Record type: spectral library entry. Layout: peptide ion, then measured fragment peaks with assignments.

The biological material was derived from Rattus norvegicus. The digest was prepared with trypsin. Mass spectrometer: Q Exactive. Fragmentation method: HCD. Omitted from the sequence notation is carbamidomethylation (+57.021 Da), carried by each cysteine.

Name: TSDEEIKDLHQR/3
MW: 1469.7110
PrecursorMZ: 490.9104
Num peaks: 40
143.081 22
147.112 28
157.134 48
161.092 61 a(2)
173.056 29
175.119 47 y(1)
179.048 33
185.129 35
189.087 29 b(2)
215.139 32
217.082 20
226.119 16
240.134 96
243.133 24
245.077 28
258.144 44
259.092 18
286.141 32
293.124 22
303.178 31 y(2)
307.143 72
318.178 18
374.118 32 internal DEE
389.218 25
398.723 20 y(6)++
418.174 22
436.185 34
440.238 38 y(3)
455.270 18 y(7)++
536.284 31
553.320 41 y(4)
567.226 76
641.823 35 y(10)++
668.347 77 y(5)
678.257 52
685.339 30 y(11)++
696.268 100
795.425 30
796.439 72 y(6)
909.520 19 y(7)
Est. probability: 99%